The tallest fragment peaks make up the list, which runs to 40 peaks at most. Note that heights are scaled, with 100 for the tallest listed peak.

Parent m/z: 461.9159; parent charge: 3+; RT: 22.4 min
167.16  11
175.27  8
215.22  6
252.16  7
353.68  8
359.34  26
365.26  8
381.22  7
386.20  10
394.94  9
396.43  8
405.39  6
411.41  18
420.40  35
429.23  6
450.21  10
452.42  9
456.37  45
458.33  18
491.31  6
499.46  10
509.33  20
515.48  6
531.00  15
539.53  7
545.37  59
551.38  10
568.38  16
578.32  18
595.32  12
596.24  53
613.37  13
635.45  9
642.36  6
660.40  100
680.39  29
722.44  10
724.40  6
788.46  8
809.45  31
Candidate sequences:
1. (cam)-HGISGSKDSVLAR, toss-up
2. H(cam)GISGSKDSVLAR, long shot
Explained peaks, taking the likeliest candidate: 175.27 y_1; 359.34 y_3; 458.33 y_4; 545.37 y_5; 660.40 y_6; 788.46 y_7; 394.94 y_7 2+; 595.32 y_12 2+; 252.16 b_2; 365.26 b_3; 452.42 b_4; 509.33 b_5; 596.24 b_6; 724.40 b_7; 420.40 b_8 2+; 642.36 y_6-H2O; 429.23 y_8-H2O 2+; 491.31 b_5-H2O; 578.32 b_6-H2O; 353.68 b_7-H2O 2+; 411.41 b_8-H2O 2+; 167.16 a_1; 456.37 prec-H2O 3+

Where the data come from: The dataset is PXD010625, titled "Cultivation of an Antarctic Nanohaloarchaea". Protease: trypsin. These spectra were measured on Orbitrap Fusion Lumos. The fragment scans are low resolution (about ±0.5 m/z).